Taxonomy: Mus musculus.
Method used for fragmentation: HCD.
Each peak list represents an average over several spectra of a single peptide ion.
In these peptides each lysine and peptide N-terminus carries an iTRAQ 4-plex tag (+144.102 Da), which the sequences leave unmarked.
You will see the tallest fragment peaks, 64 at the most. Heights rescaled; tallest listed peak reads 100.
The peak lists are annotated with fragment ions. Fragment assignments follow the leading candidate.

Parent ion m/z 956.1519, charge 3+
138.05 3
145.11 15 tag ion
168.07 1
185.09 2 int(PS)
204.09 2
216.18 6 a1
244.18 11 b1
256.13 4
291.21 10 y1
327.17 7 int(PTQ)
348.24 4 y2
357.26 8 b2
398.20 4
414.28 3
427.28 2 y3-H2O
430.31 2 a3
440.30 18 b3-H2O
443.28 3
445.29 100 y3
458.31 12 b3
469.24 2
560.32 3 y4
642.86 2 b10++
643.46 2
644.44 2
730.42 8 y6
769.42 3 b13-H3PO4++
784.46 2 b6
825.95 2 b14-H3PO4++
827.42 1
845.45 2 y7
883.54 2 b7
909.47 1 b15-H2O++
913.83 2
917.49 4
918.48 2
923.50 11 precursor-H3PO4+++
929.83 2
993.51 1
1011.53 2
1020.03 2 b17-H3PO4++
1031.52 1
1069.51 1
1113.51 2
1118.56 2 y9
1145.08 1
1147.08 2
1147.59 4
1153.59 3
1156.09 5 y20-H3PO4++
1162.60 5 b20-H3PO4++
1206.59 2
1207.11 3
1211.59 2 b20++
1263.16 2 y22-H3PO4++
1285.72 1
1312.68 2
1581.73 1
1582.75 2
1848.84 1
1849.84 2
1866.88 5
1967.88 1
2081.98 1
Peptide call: VLTPTQVMNRPSS[Phospho]ISWDGLDPGK [about even] or VLTPTQVMNRPS[Phospho]SISWDGLDPGK [about even]
Source protein: Phosphatidylethanolamine-binding protein 1 (Pebp1, P70296) | Residues: 40-62 | Organism: Mus musculus